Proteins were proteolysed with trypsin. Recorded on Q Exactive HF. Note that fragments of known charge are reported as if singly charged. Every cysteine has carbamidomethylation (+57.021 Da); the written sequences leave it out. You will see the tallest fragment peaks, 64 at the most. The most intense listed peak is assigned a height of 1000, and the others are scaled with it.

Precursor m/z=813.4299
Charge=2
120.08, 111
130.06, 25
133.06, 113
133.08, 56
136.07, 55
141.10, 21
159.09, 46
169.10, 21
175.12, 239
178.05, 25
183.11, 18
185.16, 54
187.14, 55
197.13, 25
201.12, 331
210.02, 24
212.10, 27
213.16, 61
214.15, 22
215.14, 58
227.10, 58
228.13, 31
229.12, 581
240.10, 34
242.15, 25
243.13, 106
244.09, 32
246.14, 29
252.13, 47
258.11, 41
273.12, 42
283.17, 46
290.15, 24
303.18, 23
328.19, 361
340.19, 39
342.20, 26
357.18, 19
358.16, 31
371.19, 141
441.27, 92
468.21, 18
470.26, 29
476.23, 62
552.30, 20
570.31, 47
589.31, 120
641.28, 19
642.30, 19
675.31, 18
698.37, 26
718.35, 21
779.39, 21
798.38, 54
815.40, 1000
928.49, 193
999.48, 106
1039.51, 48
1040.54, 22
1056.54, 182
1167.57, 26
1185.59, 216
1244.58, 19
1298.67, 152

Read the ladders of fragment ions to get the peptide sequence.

The precursor is at m/z 813.4299, its charge is 2+, and its neutral mass is 1624.845 Da.

Series: y; read from: C-terminus; start: water plus a proton (19.018):
y1 175.12: +156.10 = R
y2 290.15: +115.03 = D
y3 476.23: +186.08 = W
y4 589.31: +113.08 = L/I
y5 718.35: +129.04 = E
y6 815.40: +97.05 = P
y7 928.49: +113.09 = L/I
y8 1056.54: +128.05 = Q
y9 1185.59: +129.05 = E
y10 1298.67: +113.08 = L/I
Last y ion to whole peptide (MH+): 327.18 = a gap that this step does not resolve

b ladder, starting at 1.007 for a proton, read from the N-terminus:
b2 229.12: +228.11 = a gap consistent with D + L/I, or E + V, or M + P
b3 328.19: +99.07 = V
b4 441.27: +113.08 = L/I
b5 570.31: +129.04 = E
b6 698.37: +128.06 = Q

Reading, N- to C-terminus: {228.11}VLEQLPELWDR (unresolved stretches are given as masses). L is written for L/I.

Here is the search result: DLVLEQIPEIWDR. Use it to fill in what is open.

228.11 = DL (calculated 228.111)
Whole peptide: calculated 1624.846 Da, measured 1624.845.

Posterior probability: 0.99
Annotation: {"immonium W": 159.09, "y1": 175.12, "internal-LV-CO": 185.16, "a2": 201.12, "internal-LV": 213.16, "internal-QI-CO": 214.15, "internal-LE-CO": 215.14, "internal-PE": 227.10, "b2": 229.12, "internal-EQ-H2O": 240.10, "internal-QI": 242.15, "internal-LE": 243.13, "internal-EQ": 258.11, "y2-NH3": 273.12, "y2": 290.15, "b3": 328.19, "internal-IPE": 340.19, "internal-VLE": 342.20, "internal-LEQ": 371.19, "b4": 441.27, "internal-VLEQ": 470.26, "y3": 476.23, "b5-H2O": 552.30, "b5": 570.31, "y4": 589.31, "b6": 698.37, "y5": 718.35, "y6-NH3": 798.38, "y6": 815.40, "y7": 928.49, "y8-NH3": 1039.51, "y8": 1056.54, "y9-H2O": 1167.57, "y9": 1185.59, "y10": 1298.67}